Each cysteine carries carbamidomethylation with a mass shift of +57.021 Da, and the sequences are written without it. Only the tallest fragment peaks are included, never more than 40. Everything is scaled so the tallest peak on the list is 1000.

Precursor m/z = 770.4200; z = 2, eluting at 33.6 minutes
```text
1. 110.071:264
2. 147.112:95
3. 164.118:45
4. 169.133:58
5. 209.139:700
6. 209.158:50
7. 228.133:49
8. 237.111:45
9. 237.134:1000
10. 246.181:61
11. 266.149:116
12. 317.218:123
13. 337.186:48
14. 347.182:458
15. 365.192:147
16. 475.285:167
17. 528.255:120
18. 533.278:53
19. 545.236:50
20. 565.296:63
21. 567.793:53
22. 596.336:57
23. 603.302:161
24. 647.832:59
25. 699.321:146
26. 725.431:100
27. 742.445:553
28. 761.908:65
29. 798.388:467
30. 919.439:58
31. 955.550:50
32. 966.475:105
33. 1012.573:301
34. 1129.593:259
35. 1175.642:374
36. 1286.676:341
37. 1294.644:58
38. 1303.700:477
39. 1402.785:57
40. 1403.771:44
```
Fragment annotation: 110.071 [imm. H]; 147.112 [y(1)]; 209.139 [a(2)]; 228.133 [internal-VQ]; 237.134 [b(2)]; 246.181 [y(2)]; 317.218 [y(3)]; 347.182 [b(3)-18]; 365.192 [b(3)]; 475.285 [y(5)]; 528.255 [b(4)]; 533.278 [b(10)^2+]; 567.793 [b(11)-18^2+]; 603.302 [b(12)-18^2+]; 647.832 [b(13)^2+]; 699.321 [b(6)]; 742.445 [y(8)]; 761.908 [precursor-17^2+]; 798.388 [b(7)]; 955.550 [y(10)]; 966.475 [b(9)]; 1012.573 [y(11)]; 1175.642 [y(12)]; 1286.676 [y(13)-17]; 1294.644 [b(13)]; 1303.700 [y(13)]; 1402.785 [y(14)]
Rank 1: HVQYGNVPAVSAAVK [firm]
Modifications: none | Chemical formula: C69H110N20O20 | Theoretical neutral mass: 1538.8205 Da | Mass error: +3.2 ppm | Matched intensity: 87% | Bonds covered: 12 of 14 | Protein match: Zinc finger protein 462 (ZNF462, Q96JM2) | Position in protein: 1990-2004 | Residues whose order the peaks leave open: P8-A9, S11-A12

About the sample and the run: In terms of species, the sample is from Homo sapiens. Cleaved with trypsin. Frag. method: HCD.